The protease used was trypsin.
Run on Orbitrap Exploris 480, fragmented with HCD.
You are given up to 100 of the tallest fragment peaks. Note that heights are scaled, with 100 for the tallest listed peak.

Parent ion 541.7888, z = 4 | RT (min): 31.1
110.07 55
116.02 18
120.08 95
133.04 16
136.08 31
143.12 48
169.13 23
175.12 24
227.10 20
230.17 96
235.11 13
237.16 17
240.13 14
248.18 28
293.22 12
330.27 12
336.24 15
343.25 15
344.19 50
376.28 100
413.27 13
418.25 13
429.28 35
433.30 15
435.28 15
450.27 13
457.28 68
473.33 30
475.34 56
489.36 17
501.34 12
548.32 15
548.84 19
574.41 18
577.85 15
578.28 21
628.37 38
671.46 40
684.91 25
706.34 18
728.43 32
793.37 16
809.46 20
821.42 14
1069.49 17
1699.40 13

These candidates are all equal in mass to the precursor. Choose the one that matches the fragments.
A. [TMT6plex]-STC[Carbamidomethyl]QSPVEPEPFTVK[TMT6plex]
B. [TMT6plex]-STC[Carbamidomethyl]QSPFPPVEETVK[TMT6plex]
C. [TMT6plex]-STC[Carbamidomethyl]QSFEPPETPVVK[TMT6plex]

Answer: C

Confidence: 0.99
Peak assignments: {"376.28": "y1", "475.34": "y2", "574.41": "y3", "671.46": "y4", "336.24": "y4++", "418.25": "b2", "578.28": "b3", "706.34": "b4", "793.37": "b5", "1069.49": "b7", "120.08": "F immonium", "133.04": "C(cam) immonium", "230.17": "whole tag"}